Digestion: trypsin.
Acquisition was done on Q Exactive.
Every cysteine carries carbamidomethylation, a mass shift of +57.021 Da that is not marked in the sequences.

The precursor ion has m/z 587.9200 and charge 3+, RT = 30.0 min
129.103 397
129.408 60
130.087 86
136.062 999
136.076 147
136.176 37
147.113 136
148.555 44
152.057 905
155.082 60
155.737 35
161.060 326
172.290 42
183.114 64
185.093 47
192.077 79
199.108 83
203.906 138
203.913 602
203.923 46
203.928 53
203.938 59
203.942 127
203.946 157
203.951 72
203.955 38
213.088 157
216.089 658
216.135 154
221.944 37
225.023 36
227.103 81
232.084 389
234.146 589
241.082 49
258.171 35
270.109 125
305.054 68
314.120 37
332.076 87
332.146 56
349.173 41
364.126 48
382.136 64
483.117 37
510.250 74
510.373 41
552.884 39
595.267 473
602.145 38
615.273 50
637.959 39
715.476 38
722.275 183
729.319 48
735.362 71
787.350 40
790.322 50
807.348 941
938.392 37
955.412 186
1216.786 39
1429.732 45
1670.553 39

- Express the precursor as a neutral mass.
  1760.738 Da, the result of (m/z minus 1.00728) times 3.

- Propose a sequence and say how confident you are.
  RMSYGPDPENHEDSK
How sure: 99%

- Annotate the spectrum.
  * 129.10 = y1-H2O+
* 130.09 = y1-NH3+
* 136.08 = Y immonium
* 147.11 = y1+
* 216.14 = y2-H2O+
* 234.15 = y2+
* 270.11 = int. GPD
* 332.15 = y3-NH3+
* 349.17 = y3+
* 364.13 = int. HED-H2O
* 382.14 = int. HED
* 595.27 = b5+
* 615.27 = y5+
* 722.28 = int. PENHED
* 729.32 = y6+
* 790.32 = b7-NH3+
* 807.35 = b7+
* 938.39 = y8-NH3+
* 955.41 = y8+

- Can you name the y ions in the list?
  y1, y2, y3, y5, y6 and y8.

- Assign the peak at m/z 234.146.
  m/z 234.146 represents y2+, namely the last 2 residues (SK), charge 1+.

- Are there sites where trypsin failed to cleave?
  1 found, after R1.

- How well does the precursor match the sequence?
  Theoretical m/z = 587.9214, thus error = -2.4 ppm.